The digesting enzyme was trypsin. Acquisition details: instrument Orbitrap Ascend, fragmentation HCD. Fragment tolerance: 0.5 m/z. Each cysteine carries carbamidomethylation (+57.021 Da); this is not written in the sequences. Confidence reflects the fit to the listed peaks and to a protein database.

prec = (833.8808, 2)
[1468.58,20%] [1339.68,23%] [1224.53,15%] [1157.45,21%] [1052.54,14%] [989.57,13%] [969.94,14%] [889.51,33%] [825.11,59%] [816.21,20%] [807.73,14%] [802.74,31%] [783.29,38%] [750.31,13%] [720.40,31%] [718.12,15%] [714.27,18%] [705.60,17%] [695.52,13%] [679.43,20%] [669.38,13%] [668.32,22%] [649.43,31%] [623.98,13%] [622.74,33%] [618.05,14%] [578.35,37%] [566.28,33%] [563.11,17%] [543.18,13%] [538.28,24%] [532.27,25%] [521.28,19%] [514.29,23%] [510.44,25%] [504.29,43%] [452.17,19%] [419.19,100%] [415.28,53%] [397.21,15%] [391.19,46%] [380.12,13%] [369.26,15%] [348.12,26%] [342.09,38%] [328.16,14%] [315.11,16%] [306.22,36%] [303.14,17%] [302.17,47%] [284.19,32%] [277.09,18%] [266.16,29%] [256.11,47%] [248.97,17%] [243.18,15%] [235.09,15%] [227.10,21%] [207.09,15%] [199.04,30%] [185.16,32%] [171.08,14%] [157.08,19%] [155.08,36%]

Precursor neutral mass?
1665.747 Da. Working: subtract the proton mass 1.00728 from the m/z, then multiply by 2.

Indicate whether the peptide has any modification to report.
Yes. To report: a heavy SILAC label on K14.

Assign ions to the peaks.
y1 155.08; a2 171.08; b2 199.04; y2-H2O 266.16; y2 284.19; b3 328.16; y3 397.21; a4 415.28; y4 510.44; a7 750.31; y13++ 783.29; y6 802.74; prec-H2O++ 825.11; y7 889.51; y8 1052.54; b10 1157.45; y10 1224.53; y11 1339.68; y12 1468.58

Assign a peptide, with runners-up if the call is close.
- TPEDGDYSYEIIEK(+8), 99%

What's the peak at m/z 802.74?
m/z 802.74 represents y6, namely the last 6 residues (YEIIEK), charge 1+.

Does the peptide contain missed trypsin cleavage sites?
No, none.

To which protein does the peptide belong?
Microtubule-associated protein 1B (MAP1B, P46821), residues 1932 to 1945.

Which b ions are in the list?
b2, b3 and b10.